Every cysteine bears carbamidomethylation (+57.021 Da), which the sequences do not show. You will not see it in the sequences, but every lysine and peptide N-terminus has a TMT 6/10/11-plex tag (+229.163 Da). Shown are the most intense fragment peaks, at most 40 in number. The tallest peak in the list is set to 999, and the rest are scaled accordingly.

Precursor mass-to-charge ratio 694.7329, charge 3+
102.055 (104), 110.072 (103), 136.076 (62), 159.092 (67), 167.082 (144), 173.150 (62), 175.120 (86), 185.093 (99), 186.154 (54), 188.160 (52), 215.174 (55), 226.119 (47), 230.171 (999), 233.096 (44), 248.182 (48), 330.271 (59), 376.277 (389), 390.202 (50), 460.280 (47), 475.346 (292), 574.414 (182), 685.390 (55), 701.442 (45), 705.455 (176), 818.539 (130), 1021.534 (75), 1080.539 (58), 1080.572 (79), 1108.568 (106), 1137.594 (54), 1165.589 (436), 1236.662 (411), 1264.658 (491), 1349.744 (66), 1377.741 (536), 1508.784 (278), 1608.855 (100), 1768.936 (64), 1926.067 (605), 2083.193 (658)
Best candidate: CCKNSGVLMVVK (99%)
PTMs: only the fixed ones; Calculated monoisotopic mass: 2081.1768 Da; Mass error: +0.0 ppm; Matched intensity: 64%; Bond coverage: 9 of 11; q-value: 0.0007; Protein: COX assembly mitochondrial protein homolog (CMC1, Q7Z7K0); Protein positions: 41-52; Species: Homo sapiens; Precursor neutral mass: 2081.177 Da
Peak labels:
102.055 104 unknown
110.072 103 unknown
136.076 62 unknown
159.092 67 unknown
167.082 144 unknown
173.150 62 unknown
175.120 86 unknown
185.093 99 unknown
186.154 54 unknown
188.160 52 unknown
215.174 55 unknown
226.119 47 unknown
230.171 999 cleaved tag
233.096 44 unknown
248.182 48 unknown
330.271 59 unknown
376.277 389 y1
390.202 50 b1
460.280 47 unknown
475.346 292 y2
574.414 182 y3
685.390 55 unknown
701.442 45 unknown
705.455 176 y4
818.539 130 y5
1021.534 75 b4
1080.539 58 unknown
1080.572 79 a5
1108.568 106 b5
1137.594 54 a6
1165.589 436 b6
1236.662 411 a7
1264.658 491 b7
1349.744 66 a8
1377.741 536 b8
1508.784 278 b9
1608.855 100 unknown
1768.936 64 unknown
1926.067 605 unknown
2083.193 658 unknown

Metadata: The sample was prepared from Homo sapiens. Recorded for this sample: strain: iPSC line with NKX2-1 GFP and SFTPC tdTomato reporters; material: iPSC-derived alveolar epithelial type 2 cells; genotype: doxycycline-inducible KRAS G12D in AAVS1; extract: whole proteome; tmt mix: doxycycline vs vehicle. Enzymatic digestion was performed using trypsin. Recorded on Q Exactive HF-X. The peak lists were processed by MaxQuant, which moves fragments of known charge to their 1+ m/z.